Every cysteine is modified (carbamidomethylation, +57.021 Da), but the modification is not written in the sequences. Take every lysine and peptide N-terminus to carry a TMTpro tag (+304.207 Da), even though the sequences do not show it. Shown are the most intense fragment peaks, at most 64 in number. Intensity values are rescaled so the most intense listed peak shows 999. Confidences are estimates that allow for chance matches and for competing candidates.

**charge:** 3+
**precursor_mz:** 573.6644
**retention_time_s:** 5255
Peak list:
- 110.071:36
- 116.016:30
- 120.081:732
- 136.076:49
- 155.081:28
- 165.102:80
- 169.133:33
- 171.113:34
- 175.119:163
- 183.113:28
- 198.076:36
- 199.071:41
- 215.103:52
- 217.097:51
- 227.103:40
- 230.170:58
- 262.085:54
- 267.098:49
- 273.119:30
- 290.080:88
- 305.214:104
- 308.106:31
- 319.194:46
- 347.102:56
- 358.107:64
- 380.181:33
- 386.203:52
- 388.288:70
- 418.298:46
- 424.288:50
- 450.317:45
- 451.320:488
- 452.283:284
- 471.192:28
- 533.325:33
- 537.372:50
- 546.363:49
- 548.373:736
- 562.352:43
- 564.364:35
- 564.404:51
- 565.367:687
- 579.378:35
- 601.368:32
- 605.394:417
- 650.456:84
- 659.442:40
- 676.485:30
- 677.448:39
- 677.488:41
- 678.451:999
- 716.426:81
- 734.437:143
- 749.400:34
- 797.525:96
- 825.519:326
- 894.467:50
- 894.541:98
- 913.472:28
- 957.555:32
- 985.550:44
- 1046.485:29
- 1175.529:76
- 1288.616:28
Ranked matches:
- FLLFCEGPK | secure, 99%
Modifications: only the fixed ones
Elemental formula: C69[13C]14H129N13[15N]4O19S
Monoisotopic mass: 1717.9722 Da
Bonds covered: 8 of 8
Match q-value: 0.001
Residues the ladder does not order: none
Fragment assignments: 678.45 (b3+), 548.37 (y2+), 120.08 (F immonium), 565.37 (b2+), 451.32 (y1+), 605.39 (y3+), 825.52 (b4+), 452.28 (b1+), 734.44 (y4+), 305.21 (whole tag), 797.53 (a4+), 290.08 (int(CE)), 650.46 (a3+), 716.43 (y4-H2O+), 347.10 (int(CEG)), 262.09 (int(CE-CO)), 537.37 (a2+), 894.47 (y5+), 424.29 (a1+), 985.55 (b5+), 957.56 (a5+), 308.11 (int(FC)), 155.08 (int(GP))

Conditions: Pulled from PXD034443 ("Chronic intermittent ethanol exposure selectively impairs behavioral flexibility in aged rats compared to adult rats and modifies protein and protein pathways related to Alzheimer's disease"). The sample under study is from Rattus norvegicus. Recorded for this sample: material: hippocampus; time: young adult (8 weeks old at start); tmt mix: ethanol gavage and water gavage rats; fraction: 21. The proteins had been digested by trypsin. Which instrument? Q Exactive HF.